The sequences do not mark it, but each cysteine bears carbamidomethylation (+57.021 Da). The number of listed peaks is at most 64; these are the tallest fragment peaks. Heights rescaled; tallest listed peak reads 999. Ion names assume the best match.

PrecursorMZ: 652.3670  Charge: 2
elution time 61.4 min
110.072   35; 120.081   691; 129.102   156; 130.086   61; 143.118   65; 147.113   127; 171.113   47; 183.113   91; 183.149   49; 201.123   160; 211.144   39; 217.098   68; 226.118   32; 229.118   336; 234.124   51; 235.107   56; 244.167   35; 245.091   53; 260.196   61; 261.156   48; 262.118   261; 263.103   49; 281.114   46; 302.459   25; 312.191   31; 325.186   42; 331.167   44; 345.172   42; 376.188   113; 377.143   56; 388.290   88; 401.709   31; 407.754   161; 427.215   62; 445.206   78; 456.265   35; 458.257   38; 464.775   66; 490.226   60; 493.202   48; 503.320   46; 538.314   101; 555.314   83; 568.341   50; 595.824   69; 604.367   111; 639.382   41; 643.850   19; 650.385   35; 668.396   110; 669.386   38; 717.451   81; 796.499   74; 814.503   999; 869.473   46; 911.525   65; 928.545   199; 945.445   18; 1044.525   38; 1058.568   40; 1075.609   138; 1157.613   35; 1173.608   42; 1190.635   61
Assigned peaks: [(147.113, "y1 +K"), (260.196, "y2 +L"), (388.290, "y3 +K"), (503.320, "y4 +D"), (604.367, "y5 +T"), (717.451, "y6 +L"), (814.503, "y7 +P"), (407.754, "y7 2+"), (928.545, "y8 +N"), (464.775, "y8 2+"), (1075.609, "y9 +F"), (538.314, "y9 2+"), (1190.635, "y10 +D"), (595.824, "y10 2+"), (229.118, "b2 +LD"), (376.188, "b3 +F"), (490.226, "b4 +N"), (1044.525, "b9"), (1157.613, "b10 +L"), (129.102, "y1-H2O"), (130.086, "y1-NH3"), (796.499, "y7-H2O"), (911.525, "y8-NH3"), (456.265, "y8-NH3 2+"), (1173.608, "y10-NH3"), (201.123, "a2"), (643.850, "p-NH3 2+"), (183.149, "internal-PL-CO"), (211.144, "internal-PL"), (234.124, "internal-FN-CO"), (235.107, "internal-DF-CO"), (262.118, "internal-FN"), (263.103, "internal-DF"), (312.191, "internal-PLT"), (325.186, "internal-NPL"), (377.143, "internal-DFN"), (427.215, "internal-PLTD"), (458.257, "internal-LTDK"), (555.314, "internal-PLTDK"), (668.396, "internal-PLTDKL"), (120.081, "Imm-F")]
What it could be:
1. LDFNPLTDKLK [99%]
PTMs: none
Elemental formula: C60H98N14O18
Mass error: +0.8 ppm
Matched intensity: 83%
Bonds covered: 10 of 10
Observed mass: 1302.719 Da
Stretches of unproven order: none

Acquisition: Biological source: Nasonia vitripennis. Digestion: trypsin. The instrument used was Q Exactive HF.